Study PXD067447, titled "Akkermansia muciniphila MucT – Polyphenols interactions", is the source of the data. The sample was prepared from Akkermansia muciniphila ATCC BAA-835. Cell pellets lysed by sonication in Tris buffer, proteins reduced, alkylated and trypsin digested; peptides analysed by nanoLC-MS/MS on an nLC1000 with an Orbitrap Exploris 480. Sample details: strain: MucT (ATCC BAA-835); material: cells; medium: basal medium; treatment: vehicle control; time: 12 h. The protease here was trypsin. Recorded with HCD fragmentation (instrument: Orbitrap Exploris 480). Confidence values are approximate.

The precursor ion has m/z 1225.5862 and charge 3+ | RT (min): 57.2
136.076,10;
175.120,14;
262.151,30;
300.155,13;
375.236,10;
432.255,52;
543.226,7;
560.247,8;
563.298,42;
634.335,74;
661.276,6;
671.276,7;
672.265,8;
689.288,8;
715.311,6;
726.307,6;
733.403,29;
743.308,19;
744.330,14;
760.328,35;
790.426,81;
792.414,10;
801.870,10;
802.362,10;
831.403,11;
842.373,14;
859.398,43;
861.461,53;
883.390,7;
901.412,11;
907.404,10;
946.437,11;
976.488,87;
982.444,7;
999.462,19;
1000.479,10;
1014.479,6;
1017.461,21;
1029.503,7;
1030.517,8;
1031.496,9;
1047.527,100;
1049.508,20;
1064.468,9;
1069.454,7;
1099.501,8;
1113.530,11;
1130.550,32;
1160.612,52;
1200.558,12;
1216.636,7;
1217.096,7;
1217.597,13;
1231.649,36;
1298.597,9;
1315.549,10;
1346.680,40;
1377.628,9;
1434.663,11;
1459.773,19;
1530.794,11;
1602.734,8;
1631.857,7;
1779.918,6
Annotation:
175.120 → y1 +R
262.151 → y2 +S
375.236 → y3 +L
432.255 → y4 +G
563.298 → y5 +M
634.335 → y6 +A
733.403 → y7 +V
790.426 → y8 +G
861.461 → y9 +A
976.488 → y10 +D
1047.527 → y11 +A
1160.612 → y12 +L
1231.649 → y13 +A
1346.680 → y14 +D
1459.773 → y15 +L
1530.794 → y16 +A
1631.857 → y17 +T
300.155 → b3 +VAE
689.288 → b7
760.328 → b8 +A
859.398 → b9 +V
946.437 → b10 +S
1017.461 → b11 +A
1130.550 → b12 +I
1217.597 → b13 +S
1377.628 → b15 +GC
1434.663 → b16 +G
1602.734 → b18 +PA
1029.503 → y11-H2O
1030.517 → y11-NH3
671.276 → b7-H2O
672.265 → b7-NH3
743.308 → b8-NH3
842.373 → b9-NH3
999.462 → b11-H2O
1113.530 → b12-NH3
1200.558 → b13-NH3
831.403 → a9
543.226 → int. YMFT
136.076 → Y immonium
Possible peptides:
1. VAESGMNAVSAISGCGPAYMFTALDALADAGVAMGLSR, 99%
PTMs: none; Calculated mass: 3673.7249 Da; Matched intensity: 83%; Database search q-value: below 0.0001; From protein: Pyrroline-5-carboxylate reductase (proC, B2UP30); Protein positions: 159-196; Species: Akkermansia muciniphila